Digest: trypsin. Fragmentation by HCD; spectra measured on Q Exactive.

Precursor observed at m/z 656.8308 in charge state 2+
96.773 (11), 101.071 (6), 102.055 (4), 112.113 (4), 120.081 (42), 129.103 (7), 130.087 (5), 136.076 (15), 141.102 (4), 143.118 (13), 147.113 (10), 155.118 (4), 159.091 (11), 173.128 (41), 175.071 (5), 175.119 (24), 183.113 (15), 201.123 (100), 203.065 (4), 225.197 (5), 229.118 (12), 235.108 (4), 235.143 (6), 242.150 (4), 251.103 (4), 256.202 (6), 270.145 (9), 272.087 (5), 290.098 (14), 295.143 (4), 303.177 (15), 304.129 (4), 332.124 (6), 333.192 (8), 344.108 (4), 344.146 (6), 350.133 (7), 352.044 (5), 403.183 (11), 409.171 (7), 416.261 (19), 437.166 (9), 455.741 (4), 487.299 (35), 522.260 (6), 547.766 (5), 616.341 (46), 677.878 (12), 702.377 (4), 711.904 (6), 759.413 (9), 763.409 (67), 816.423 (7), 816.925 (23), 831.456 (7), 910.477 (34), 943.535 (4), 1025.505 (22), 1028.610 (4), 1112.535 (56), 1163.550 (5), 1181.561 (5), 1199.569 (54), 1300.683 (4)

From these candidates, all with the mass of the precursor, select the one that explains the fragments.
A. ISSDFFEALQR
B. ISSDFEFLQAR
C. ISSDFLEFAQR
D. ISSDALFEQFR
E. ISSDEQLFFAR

Best fit: A

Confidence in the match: 99%
Matched peaks: 101.071: Imm-Q, 102.055: Imm-E, 120.081: Imm-F, 173.128: a2, 175.071: SS internal, 175.119: y1, 183.113: b2-H2O, 201.123: b2, 203.065: SD internal, 242.150: LQ internal, 270.145: b3-H2O, 272.087: SSD-H2O internal, 290.098: SSD internal, 295.143: FF internal, 303.177: y2, 332.124: SDF-H2O internal, 350.133: SDF internal, 403.183: b4, 416.261: y3, 437.166: SSDF internal, 455.741: y7^2, 487.299: y4, 547.766: y9-H2O^2, 616.341: y5, 763.409: y6, 910.477: y7, 1025.505: y8, 1112.535: y9, 1181.561: y10-H2O, 1199.569: y10